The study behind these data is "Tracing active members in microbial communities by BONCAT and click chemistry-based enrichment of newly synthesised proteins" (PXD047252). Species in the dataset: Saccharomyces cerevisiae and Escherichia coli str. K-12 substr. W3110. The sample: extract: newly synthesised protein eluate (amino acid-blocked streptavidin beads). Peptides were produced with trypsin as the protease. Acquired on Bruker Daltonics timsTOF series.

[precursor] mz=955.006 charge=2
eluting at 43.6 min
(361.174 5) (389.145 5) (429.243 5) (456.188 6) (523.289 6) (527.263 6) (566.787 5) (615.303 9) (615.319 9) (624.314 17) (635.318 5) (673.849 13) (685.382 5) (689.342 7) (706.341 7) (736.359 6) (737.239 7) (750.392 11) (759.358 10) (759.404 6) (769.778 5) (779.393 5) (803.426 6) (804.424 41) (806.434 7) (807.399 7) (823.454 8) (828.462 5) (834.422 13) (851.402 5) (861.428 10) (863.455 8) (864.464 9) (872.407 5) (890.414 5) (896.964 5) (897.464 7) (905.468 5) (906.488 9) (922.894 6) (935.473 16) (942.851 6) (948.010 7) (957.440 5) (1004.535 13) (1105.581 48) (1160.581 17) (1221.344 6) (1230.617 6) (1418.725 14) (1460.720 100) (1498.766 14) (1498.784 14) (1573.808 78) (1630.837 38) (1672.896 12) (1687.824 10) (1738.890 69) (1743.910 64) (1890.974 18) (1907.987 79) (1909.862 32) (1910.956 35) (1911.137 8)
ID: AVPVC(cam)GHLGLTPQSVNIF - 0.90
Formula: C86H137N23O24S | Share of listed intensity explained: 34% | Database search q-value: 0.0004 | Protein match: 3-methyl-2-oxobutanoate hydroxymethyltransferase (panB, Q8X929) | Peptide ends: one end was not made by the enzyme | Residues the ladder does not order: A1-V2, P3-C5, G6-L8, G9-L10, P12-N16
Peak labels: 527.263 b5 | 750.392 b15-NH3++ | 804.424 y7 | 806.434 a8 | 807.399 b16-NH3++ | 834.422 b8 | 861.428 y16-NH3++ | 863.455 b17-H2O++ | 905.468 y8 | 1004.535 b10 | 1105.581 b11 | 1498.784 b15-H2O | 1630.837 b16 | 1738.890 y16 | 1743.910 b17